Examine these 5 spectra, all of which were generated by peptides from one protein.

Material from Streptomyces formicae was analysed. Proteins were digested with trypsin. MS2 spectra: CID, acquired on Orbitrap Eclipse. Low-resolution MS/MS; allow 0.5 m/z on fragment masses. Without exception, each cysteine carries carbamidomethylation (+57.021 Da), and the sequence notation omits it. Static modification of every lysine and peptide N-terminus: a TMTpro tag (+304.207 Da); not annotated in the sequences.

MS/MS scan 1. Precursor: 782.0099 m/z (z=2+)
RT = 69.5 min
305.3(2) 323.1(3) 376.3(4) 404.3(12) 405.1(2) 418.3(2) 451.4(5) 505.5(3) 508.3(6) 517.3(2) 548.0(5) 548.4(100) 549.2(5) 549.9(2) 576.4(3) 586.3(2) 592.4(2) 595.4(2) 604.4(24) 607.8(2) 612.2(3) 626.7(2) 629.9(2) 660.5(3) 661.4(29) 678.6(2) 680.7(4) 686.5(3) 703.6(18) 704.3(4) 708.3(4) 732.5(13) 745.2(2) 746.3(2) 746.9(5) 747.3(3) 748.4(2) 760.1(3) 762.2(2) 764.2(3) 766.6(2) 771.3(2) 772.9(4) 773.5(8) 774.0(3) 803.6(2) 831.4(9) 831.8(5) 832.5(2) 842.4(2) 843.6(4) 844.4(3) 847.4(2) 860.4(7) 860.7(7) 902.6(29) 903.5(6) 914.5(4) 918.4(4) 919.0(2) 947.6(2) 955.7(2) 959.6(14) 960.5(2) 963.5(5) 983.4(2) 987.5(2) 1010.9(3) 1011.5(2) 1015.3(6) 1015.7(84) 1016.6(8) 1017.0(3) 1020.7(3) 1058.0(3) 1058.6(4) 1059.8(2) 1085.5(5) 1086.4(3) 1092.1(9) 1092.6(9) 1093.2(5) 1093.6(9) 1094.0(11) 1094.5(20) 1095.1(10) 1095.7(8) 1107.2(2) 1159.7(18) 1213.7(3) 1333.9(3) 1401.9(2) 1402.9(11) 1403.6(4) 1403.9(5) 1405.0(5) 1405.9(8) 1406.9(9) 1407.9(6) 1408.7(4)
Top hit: VTVVQALPK
Posterior probability: 0.99
Ions assigned:
- a1, 376.3
- b1, 404.3
- b1 iso1, 405.1
- y1, 451.4
- b2, 505.5
- y2, 548.4
- a3, 576.4
- b3, 604.4
- y3, 661.4
- b4, 703.6
- y4, 732.5
- b5, 831.4
- y5-NH3, 843.6
- y5-NH3 iso1, 844.4
- b6, 902.6
- b6 iso1, 903.5
- y6, 959.6
- y6 iso1, 960.5
- b7, 1015.7
- b7 iso1, 1016.6
- y7, 1058.6
- y7 iso1, 1059.8
- b8-H2O, 1094.5
- y8, 1159.7

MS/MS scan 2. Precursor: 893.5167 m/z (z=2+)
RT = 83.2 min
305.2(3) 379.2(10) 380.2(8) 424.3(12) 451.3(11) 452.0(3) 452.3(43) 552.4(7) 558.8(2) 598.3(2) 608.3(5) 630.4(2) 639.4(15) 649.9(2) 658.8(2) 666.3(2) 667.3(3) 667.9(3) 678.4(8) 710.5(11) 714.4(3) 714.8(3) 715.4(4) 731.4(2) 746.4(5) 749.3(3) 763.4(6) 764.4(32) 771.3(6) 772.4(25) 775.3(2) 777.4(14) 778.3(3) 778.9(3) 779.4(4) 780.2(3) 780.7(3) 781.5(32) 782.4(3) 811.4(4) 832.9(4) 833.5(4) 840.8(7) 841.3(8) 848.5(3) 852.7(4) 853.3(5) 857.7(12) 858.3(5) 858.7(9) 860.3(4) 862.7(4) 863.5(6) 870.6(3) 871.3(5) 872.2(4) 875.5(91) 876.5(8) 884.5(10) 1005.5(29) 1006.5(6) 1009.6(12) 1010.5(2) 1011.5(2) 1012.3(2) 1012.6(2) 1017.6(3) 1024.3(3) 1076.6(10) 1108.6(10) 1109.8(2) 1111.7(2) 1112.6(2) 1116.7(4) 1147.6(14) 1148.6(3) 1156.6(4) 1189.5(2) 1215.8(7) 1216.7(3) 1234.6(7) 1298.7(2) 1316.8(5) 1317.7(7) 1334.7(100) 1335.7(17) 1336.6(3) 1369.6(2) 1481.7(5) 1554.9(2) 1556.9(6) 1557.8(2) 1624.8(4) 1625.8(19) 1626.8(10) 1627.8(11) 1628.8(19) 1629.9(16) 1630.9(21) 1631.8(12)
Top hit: FPEVLDAASTK
Posterior probability: 0.99
Ions assigned:
- a1, 424.3
- y1, 451.3
- b1, 452.3
- y2, 552.4
- y3, 639.4
- y10 2+, 667.9
- b3, 678.4
- y4, 710.5
- y5-H2O, 763.4
- y5-NH3, 764.4
- b4, 777.4
- b4 iso1, 778.3
- y5, 781.5
- y5 iso1, 782.4
- parent-H2O 2+, 884.5
- b6, 1005.5
- b6 iso1, 1006.5
- y7, 1009.6
- y7 iso1, 1010.5
- b7, 1076.6
- y8, 1108.6
- y8 iso1, 1109.8
- b8, 1147.6
- b8 iso1, 1148.6
- b9, 1234.6
- y10-H2O, 1316.8
- y10, 1334.7

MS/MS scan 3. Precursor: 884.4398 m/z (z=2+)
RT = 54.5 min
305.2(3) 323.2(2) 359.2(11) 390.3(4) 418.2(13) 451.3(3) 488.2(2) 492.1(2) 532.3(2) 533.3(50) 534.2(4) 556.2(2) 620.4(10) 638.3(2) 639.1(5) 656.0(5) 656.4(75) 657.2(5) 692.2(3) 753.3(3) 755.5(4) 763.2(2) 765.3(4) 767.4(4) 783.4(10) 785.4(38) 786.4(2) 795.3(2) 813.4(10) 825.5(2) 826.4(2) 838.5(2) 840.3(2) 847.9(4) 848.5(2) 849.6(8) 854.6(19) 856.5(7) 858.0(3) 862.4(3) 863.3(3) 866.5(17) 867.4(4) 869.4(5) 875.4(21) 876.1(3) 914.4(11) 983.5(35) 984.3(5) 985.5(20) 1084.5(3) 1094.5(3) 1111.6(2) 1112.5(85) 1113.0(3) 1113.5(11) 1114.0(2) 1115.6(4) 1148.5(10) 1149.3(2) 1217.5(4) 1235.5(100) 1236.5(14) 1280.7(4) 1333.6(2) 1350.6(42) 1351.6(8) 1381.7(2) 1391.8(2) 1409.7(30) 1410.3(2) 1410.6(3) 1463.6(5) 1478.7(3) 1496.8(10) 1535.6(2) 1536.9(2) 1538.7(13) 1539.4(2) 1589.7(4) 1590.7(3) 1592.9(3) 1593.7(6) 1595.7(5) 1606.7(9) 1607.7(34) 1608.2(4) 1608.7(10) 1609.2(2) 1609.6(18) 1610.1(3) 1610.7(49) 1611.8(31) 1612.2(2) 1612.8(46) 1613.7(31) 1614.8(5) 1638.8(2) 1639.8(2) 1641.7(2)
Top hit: LDSYAEEPAESPR
Posterior probability: 0.99
Ions assigned:
- y3, 359.2
- a1, 390.3
- b1, 418.2
- y4, 488.2
- b2, 533.3
- b2 iso1, 534.2
- b3, 620.4
- y6-H2O, 638.3
- y6, 656.4
- y6 iso1, 657.2
- a4, 755.5
- b4-H2O, 765.3
- y7-H2O, 767.4
- b4, 783.4
- y7, 785.4
- y7 iso1, 786.4
- a5, 826.4
- b5, 854.6
- parent-H2O 2+, 875.4
- y8, 914.4
- b6, 983.5
- b6 iso1, 984.3
- y9, 985.5
- a7, 1084.5
- b7-H2O, 1094.5
- b7, 1112.5
- y10, 1148.5
- y10 iso1, 1149.3
- y11-H2O, 1217.5
- y11, 1235.5
- y11 iso1, 1236.5
- b9, 1280.7
- y12-NH3, 1333.6
- y12, 1350.6
- y12 iso1, 1351.6
- b10-H2O, 1391.8
- b10, 1409.7
- b11-H2O, 1478.7
- b11, 1496.8
- b12, 1593.7

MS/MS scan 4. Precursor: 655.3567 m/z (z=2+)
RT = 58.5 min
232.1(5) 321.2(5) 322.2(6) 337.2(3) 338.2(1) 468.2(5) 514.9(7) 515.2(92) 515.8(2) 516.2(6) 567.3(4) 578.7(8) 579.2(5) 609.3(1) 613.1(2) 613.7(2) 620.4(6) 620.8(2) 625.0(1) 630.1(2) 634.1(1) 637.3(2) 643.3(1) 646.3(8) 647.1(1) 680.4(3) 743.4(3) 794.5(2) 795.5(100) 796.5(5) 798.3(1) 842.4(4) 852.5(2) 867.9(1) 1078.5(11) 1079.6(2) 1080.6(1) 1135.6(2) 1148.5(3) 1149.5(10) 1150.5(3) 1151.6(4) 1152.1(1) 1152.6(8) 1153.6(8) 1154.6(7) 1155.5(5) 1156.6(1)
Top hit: YVLDGPEGR
Posterior probability: 0.99
Ions assigned:
- y2, 232.1
- b1, 468.2
- y5, 515.2
- b2, 567.3
- parent-H2O 2+, 646.3
- b3, 680.4
- y7, 743.4
- b4, 795.5
- b4 iso1, 796.5
- y8, 842.4
- b5, 852.5
- b7, 1078.5
- b7 iso1, 1079.6
- b8, 1135.6

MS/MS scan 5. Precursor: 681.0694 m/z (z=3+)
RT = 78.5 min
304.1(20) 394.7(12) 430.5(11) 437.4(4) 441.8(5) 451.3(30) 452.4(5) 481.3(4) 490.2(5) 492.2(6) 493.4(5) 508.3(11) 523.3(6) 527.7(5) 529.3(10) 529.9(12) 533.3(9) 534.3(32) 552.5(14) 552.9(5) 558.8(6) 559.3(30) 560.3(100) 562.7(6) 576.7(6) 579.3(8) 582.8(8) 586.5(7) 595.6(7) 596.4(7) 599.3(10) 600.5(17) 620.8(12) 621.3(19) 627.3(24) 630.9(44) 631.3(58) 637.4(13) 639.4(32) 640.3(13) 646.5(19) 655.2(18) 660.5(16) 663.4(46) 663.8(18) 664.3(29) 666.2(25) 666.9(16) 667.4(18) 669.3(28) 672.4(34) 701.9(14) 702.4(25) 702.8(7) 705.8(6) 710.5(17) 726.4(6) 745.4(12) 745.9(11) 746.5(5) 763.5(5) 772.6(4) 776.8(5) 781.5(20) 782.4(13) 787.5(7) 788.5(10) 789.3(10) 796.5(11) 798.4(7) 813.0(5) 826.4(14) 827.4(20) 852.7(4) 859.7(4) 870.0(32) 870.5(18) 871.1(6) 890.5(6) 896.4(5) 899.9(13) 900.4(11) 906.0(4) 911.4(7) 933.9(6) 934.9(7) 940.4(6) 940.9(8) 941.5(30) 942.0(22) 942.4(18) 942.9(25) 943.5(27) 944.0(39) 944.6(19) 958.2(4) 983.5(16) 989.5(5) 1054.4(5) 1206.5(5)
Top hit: VRFPEVLDAASTK
Posterior probability: 0.99
Ions assigned:
- y1, 451.3
- y1 iso1, 452.4
- y2, 552.5
- b2, 560.3
- b8 2+, 631.3
- y3, 639.4
- y3 iso1, 640.3
- b9 2+, 666.2
- b10 2+, 702.4
- y4, 710.5
- b11 2+, 745.4
- y5-H2O, 763.5
- y5, 781.5
- y6, 896.4

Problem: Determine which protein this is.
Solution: Ribosomal RNA small subunit methyltransferase E (KY5_2667c, A0A291Q875).

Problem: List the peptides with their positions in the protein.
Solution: YVLDGPEGR (19-27), LDSYAEEPAESPR (68-80), VTVVQALPK (81-89), VRFPEVLDAASTK (146-158), FPEVLDAASTK (148-158).

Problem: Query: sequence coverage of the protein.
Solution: They account for 44 of the protein's 246 residues (18%).